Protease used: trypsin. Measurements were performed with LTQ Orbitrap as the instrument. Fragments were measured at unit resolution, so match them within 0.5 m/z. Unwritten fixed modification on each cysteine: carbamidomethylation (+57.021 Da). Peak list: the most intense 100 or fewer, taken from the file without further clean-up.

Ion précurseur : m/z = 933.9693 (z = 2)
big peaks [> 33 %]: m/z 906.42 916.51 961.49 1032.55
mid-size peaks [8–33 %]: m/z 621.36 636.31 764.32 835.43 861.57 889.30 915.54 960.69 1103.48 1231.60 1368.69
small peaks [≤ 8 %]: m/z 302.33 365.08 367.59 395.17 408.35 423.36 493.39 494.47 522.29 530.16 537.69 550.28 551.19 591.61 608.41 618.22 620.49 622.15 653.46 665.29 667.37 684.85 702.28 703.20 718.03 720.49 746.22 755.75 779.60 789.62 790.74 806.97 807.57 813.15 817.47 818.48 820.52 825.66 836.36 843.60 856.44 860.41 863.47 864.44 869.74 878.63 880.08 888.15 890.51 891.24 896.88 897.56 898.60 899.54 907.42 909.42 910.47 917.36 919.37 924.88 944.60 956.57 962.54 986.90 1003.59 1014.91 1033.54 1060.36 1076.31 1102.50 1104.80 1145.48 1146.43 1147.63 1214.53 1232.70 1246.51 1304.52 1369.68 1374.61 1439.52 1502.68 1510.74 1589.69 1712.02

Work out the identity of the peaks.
[(365.08, "y3"), (621.36, "y6"), (864.44, "y8"), (961.49, "y9"), (1032.55, "y10"), (1103.48, "y11"), (1231.60, "y12"), (1368.69, "y13"), (684.85, "y13^2+"), (720.49, "y14^2+"), (820.52, "y16^2+"), (636.31, "b7"), (764.32, "b8"), (835.43, "b9"), (906.42, "b10"), (1003.59, "b11"), (1246.51, "b13"), (1374.61, "b15"), (1502.68, "b16"), (1589.69, "b17"), (1214.53, "y12-17"), (817.47, "b9-18"), (889.30, "b10-17"), (836.36, "b9 iso1"), (907.42, "b10 iso1"), (962.54, "y9 iso1"), (1033.54, "y10 iso1"), (1232.70, "y12 iso1"), (1369.68, "y13 iso1")]

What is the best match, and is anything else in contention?
GAVEAAHQAAPGWGAQSPR(+6.02)
ID confidence: 99%

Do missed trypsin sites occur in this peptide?
No missed cleavages.

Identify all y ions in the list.
y3, y6, y8, y9, y10, y11, y12, y13, y14 and y16.

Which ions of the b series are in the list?
b7, b8, b9, b10, b11, b13, b15, b16 and b17.

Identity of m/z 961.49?
m/z 961.49, ion y9, the last 9 residues (PGWGAQSPR), charge 1+.